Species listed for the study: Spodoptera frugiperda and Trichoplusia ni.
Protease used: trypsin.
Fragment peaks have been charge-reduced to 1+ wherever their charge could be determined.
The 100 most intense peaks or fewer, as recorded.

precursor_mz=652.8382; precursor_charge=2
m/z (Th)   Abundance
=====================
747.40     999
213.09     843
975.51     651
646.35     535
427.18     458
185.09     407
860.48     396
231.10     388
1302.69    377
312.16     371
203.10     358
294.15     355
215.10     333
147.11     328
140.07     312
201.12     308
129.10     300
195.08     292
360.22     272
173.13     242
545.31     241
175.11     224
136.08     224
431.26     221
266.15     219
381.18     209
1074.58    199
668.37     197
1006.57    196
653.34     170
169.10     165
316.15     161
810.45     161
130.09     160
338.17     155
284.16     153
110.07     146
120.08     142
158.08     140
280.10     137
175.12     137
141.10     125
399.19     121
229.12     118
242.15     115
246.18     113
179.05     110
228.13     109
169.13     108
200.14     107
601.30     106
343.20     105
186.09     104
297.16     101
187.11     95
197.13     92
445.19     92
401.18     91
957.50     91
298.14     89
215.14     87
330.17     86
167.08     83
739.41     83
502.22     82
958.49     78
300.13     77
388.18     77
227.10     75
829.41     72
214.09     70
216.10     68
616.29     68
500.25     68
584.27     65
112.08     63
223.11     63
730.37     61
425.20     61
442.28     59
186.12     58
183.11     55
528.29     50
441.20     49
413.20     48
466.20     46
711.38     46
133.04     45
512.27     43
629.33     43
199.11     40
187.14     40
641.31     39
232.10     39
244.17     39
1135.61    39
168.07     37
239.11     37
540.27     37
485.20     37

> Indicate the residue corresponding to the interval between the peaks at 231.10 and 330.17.
The spacing of 99.07 matches valine (V), whose residue mass is 99.07.

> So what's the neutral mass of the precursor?
1303.662 Da, which is the difference m/z − 1.00728 multiplied by 2.

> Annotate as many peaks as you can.
y1 +K 147.11 | y2 +V 246.18 | y3 +N 360.22 | y4 +A 431.26 | y5 +N 545.31 | y6 +T 646.35 | y7 +T 747.40 | y8 +L 860.48 | y9 +D 975.51 | y10 +V 1074.58 | b2 +ET 231.10 | b3 +V 330.17 | b4 +D 445.19 | y1-H2O 129.10 | y1-NH3 130.09 | y3-NH3 343.20 | y6-NH3 629.33 | y7-NH3 730.37 | y9-H2O 957.50 | b2-H2O 213.09 | b3-H2O 312.16 | b4-H2O 427.18 | b5-H2O 540.27 | b6-H2O 641.31 | a2 203.10 | internal TV-CO 173.13 | internal TV-H2O 183.11 | internal NA 186.09 | internal VD-CO 187.11 | internal LT-CO 187.14 | internal LT-H2O 197.13 | internal TV 201.12 | internal VD 215.10 | internal LT 215.14 | internal TN 216.10 | internal DL 229.12 | internal TVD-H2O 298.14 | internal NAN 300.13 | internal TVD 316.15 | internal TTNA 388.18 | internal TNAN 401.18 | b2-H2O M+1 214.09 | b2 M+1 232.10

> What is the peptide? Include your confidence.
ETVDLTTNANVK
Confidence: confident
Not ruled out: none

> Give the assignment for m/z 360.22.
m/z 360.22 is labelled y3, which refers to the last 3 residues (NVK), charge 1+.

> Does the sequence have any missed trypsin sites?
No missed sites.

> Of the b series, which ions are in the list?
b2, b3 and b4.

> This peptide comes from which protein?
Exosome complex component 10 homolog (LOC118264918, A0A9R0CYH7, Spodoptera frugiperda), residues 712 to 723.